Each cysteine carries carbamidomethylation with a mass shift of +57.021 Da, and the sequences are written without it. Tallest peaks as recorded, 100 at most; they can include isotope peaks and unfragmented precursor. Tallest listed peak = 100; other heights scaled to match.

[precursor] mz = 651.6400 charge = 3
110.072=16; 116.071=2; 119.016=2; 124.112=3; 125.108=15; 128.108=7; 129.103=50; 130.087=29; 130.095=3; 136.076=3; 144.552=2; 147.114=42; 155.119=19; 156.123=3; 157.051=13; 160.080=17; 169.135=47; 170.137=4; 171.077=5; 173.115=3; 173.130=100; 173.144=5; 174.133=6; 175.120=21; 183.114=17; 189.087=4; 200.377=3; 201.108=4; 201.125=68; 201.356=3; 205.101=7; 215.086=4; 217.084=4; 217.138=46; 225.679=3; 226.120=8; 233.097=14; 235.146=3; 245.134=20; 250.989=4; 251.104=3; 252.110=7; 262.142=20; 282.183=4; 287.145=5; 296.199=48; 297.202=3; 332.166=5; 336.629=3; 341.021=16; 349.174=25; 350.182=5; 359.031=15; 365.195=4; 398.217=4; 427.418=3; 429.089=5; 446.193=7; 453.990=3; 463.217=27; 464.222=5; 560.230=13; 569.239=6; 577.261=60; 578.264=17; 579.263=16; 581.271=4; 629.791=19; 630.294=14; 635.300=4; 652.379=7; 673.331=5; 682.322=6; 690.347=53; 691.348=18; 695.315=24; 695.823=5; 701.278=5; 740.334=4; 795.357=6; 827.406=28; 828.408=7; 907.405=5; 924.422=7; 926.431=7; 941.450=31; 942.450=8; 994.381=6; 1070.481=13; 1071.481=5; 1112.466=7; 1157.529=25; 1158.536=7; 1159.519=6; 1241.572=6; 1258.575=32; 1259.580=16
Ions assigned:
m/z 147.114: y1
m/z 262.142: y2
m/z 349.174: y3
m/z 463.217: y4
m/z 690.347: y6
m/z 827.406: y7
m/z 941.450: y8
m/z 129.103: y1-H2O
m/z 130.087: y1-NH3
m/z 446.193: y4-NH3
m/z 673.331: y6-NH3
m/z 924.422: y8-NH3
m/z 365.195: internal LNH
m/z 110.072: immonium H
m/z 464.222: y4 M+1
m/z 691.348: y6 M+1
m/z 828.408: y7 M+1
m/z 942.450: y8 M+1
Interpretation: EAVN(deam)FAHELNHRANSDK (likely, 75%) or EAVNFAHELNHRANSDK picked at isotope +1 (unlikely, 15%)
Deamidation and a 13C precursor both add about 1 Da.

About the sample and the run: The analysed material came from Homo sapiens. Fragmentation: HCD.